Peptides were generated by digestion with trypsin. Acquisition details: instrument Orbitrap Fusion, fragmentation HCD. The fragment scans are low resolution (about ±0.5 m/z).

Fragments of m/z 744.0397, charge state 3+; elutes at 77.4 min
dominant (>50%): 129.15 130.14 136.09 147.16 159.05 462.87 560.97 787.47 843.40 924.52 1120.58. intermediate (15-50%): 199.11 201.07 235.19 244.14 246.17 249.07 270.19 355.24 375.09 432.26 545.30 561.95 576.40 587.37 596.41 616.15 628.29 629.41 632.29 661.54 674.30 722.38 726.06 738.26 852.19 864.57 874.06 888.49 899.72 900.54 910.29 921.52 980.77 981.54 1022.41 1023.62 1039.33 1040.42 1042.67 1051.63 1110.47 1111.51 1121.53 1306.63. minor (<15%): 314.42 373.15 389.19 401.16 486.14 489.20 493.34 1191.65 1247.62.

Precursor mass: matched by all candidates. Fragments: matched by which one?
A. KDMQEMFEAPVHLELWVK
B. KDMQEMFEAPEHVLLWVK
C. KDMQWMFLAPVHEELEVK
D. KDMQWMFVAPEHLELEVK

Candidate A, KDMQEMFEAPVHLELWVK. b and y ions with a match: 26 for A, 20 for B, 10 for C and 8 for D.

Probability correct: 0.99
Annotated peaks: y1 +K (147.16) | y2 +V (246.17) | y3 +W (432.26) | y4 +L (545.30) | y5 +E (674.30) | y6 +L (787.47) | y7 +H (924.52) | y7^2 (462.87) | y8 +V (1023.62) | y9 +P (1120.58) | y9^2 (560.97) | y10 +A (1191.65) | y10^2 (596.41) | y14^2 (864.57) | y17^2 +DMQ (1051.63) | b2 +KD (244.14) | b3 +M (375.09) | b5 +QE (632.29) | b7 +MF (910.29) | b8 +E (1039.33) | b9 +A (1110.47) | b11 +PV (1306.63) | b12^2 +H (722.38) | b14^2 +LE (843.40) | b15^2 +L (899.72) | y1-18 (129.15) | y10-18^2 (587.37) | b4-17 (486.14) | b8-17 (1022.41) | b17^2 or y17-18^2 (1042.67) | p-18^3 (738.26) | W immonium (159.05) | b8 iso1 (1040.42) | b9 iso1 (1111.51) | y9 iso1 (1121.53)